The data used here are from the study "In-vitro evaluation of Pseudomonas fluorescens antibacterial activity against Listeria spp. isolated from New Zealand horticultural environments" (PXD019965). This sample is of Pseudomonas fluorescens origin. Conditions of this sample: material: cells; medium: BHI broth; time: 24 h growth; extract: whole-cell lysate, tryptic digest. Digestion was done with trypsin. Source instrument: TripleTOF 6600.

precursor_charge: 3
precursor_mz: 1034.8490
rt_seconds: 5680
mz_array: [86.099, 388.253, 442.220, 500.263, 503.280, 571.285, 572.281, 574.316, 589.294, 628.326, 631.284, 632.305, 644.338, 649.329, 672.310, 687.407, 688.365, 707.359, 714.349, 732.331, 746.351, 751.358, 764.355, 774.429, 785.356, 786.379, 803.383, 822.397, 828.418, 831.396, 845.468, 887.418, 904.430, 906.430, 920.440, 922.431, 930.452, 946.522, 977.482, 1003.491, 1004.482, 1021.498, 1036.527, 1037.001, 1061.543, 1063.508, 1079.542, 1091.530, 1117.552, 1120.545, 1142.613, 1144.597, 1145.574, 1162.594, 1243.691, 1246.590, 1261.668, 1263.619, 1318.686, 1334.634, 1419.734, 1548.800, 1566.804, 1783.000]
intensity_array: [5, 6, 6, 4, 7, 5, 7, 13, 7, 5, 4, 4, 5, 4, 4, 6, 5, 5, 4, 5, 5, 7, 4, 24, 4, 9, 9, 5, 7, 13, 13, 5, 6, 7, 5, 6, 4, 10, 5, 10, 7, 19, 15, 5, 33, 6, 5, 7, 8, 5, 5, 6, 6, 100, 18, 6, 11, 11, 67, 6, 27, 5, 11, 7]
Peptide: TAPATFTMTVGGQATTFTGVTDTASLADQLK
Certainty: 0.99
Molecular formula: C134H216N34O48S
Calculated monoisotopic mass: 3101.5227 Da
Error: +0.8 ppm
Share of listed intensity explained: 68%
Cleavages seen: 19 of 30
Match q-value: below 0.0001
Protein: Flagellin (fliC, A0A5E6Q6T3)
Position in protein: 242-272
Taxon: Pseudomonas fluorescens
Measured neutral mass: 3101.525 Da
Stretches of unproven order: T1-A2, P3-F6, T7-T9, G11-Q13, Q29-K31
Labelled peaks: 388.253 (y3), 503.280 (y4), 574.316 (y5), 687.407 (y6), 774.429 (y7), 845.468 (y8), 946.522 (y9), 1061.543 (y10), 1162.594 (y11), 1261.668 (y12), 1318.686 (y13), 1419.734 (y14), 1566.804 (y15), 977.482 (y29+++), 589.294 (b6), 922.431 (b9), 1021.498 (b10), 1263.619 (b13), 1334.634 (b14), 1144.597 (y11-H2O), 1145.574 (y11-NH3), 1548.800 (y15-H2O), 1004.482 (y20-NH3++), 571.285 (b6-H2O), 803.383 (b8-H2O), 904.430 (b9-H2O), 1003.491 (b10-H2O), 1117.552 (b12-H2O), 1246.590 (b13-NH3), 86.099 (L/I immonium)